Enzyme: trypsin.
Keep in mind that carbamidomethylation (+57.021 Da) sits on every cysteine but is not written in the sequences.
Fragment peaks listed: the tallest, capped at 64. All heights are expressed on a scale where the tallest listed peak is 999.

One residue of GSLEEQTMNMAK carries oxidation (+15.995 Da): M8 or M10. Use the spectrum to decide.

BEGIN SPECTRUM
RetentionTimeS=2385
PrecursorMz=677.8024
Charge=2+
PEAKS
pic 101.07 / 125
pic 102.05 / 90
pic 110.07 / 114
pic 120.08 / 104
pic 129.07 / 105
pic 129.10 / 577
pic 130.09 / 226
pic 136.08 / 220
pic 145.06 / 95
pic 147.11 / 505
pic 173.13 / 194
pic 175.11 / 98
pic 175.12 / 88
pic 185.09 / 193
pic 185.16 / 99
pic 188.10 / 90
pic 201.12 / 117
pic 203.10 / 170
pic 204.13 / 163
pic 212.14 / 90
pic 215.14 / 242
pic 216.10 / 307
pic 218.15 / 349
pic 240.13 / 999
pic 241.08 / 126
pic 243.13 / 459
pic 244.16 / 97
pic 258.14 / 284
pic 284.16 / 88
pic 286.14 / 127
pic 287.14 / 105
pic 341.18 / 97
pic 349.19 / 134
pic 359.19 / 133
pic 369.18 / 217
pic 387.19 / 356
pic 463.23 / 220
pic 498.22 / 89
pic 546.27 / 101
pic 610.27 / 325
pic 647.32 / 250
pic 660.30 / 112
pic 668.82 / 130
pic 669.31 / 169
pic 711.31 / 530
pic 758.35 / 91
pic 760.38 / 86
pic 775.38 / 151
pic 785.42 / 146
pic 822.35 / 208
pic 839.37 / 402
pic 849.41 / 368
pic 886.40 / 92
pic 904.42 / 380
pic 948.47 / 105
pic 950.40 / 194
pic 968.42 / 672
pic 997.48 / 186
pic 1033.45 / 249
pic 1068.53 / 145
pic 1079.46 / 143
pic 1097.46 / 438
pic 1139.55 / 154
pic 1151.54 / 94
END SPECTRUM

Answer: M8 (GSLEEQTM(+15.99)NMAK). Looking at y3 at 349.19 and y4 at 463.23, the match is with M8, not with M10.

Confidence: confident
Identified fragments:
mz,ion
101.07,imm Q
102.05,imm E
129.10,y1-H2O
130.09,y1-NH3
145.06,b2
147.11,y1
201.12,y2-NH3
215.14,internal LE-CO
218.15,y2
240.13,b3-H2O
243.13,internal LE
258.14,b3
349.19,y3
359.19,a4
369.18,b4-H2O
387.19,b4
463.23,y4
498.22,b5-H2O
546.27,y5-CH4SO
610.27,y5
647.32,y6-CH4SO
711.31,y6
775.38,y7-CH4SO
822.35,y7-NH3
839.37,y7
904.42,y8-CH4SO
950.40,y8-H2O
968.42,y8
1097.46,y9